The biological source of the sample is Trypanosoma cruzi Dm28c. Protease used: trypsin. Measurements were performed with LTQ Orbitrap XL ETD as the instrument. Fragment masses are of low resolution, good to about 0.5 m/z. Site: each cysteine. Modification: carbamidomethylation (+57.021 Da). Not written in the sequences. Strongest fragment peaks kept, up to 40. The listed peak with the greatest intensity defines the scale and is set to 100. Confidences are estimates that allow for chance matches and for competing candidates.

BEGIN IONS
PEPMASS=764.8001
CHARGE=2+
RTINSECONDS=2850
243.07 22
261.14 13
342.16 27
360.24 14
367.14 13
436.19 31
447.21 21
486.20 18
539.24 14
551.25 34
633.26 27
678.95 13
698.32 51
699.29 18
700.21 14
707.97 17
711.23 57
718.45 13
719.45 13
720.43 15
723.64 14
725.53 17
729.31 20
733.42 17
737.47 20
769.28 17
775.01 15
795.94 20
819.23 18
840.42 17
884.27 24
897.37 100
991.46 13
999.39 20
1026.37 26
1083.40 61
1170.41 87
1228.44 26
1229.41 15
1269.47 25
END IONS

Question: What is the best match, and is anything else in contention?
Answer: NGENDDDAFDGFGR
Confidence in the match: 0.99

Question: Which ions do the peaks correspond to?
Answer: y4 at 436.19 | y5 at 551.25 | y6 at 698.32 | y6+i at 699.29 | y13²⁺ at 707.97 | y7 at 769.28 | y8 at 884.27 | y9 at 999.39 | y11 at 1228.44 | y11+i at 1229.41 | a12 at 1269.47

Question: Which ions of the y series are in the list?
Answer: y4, y5, y6, y7, y8, y9, y11 and y13.

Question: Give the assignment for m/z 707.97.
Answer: That peak, m/z 707.97, is y13²⁺: the last 13 residues (GENDDDAFDGFGR), charge 2+.

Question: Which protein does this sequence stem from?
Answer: WW domain-containing protein (C3747_31g191, A0A2V2X8V8), residues 412 to 425 (shared; other genes: 1).